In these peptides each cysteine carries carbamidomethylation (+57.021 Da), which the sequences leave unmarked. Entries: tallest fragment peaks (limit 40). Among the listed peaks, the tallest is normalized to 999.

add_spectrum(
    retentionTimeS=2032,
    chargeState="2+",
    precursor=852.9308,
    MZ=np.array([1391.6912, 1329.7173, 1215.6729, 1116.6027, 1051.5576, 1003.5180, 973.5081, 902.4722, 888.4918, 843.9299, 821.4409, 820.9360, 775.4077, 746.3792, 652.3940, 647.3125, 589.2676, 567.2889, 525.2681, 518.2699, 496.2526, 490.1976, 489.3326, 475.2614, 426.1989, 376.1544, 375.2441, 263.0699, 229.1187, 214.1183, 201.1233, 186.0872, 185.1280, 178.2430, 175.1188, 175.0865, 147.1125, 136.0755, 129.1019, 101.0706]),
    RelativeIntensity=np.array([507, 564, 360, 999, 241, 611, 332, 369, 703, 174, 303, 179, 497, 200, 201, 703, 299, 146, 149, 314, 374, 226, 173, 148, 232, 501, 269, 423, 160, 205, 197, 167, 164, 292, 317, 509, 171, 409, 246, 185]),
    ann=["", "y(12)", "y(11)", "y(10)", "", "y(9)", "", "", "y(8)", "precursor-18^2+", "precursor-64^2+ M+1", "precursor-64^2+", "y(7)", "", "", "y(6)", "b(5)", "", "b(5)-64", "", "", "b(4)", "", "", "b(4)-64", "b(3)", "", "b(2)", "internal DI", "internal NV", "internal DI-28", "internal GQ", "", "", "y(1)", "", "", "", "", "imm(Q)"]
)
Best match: M[Oxidation]DINVLDIKGQETGR (confident)
Chemical formula: C70H121N21O26S; Calculated mass: 1703.8512 Da; Mass error: -2.5 ppm; Explained intensity: 62%; From protein: Large ribosomal subunit protein uL4 (rplD, A0A0S3UJA6); Organism: Prevotella intermedia; Measured neutral mass: 1703.847 Da

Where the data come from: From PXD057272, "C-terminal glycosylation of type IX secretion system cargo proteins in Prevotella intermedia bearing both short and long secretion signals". Taxon: Prevotella intermedia ATCC 25611 = DSM 20706. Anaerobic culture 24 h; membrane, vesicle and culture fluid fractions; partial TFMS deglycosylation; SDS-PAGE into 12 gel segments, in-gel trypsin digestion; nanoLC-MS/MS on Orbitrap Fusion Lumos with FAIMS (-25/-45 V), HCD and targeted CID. Conditions of this sample: strain: ATCC 25611; medium: brain-heart infusion and tryptic soy broth with hemin, vitamin K and cysteine; time: 24 h growth. Cleavage enzyme: trypsin. Spectra were acquired on Orbitrap Fusion Lumos.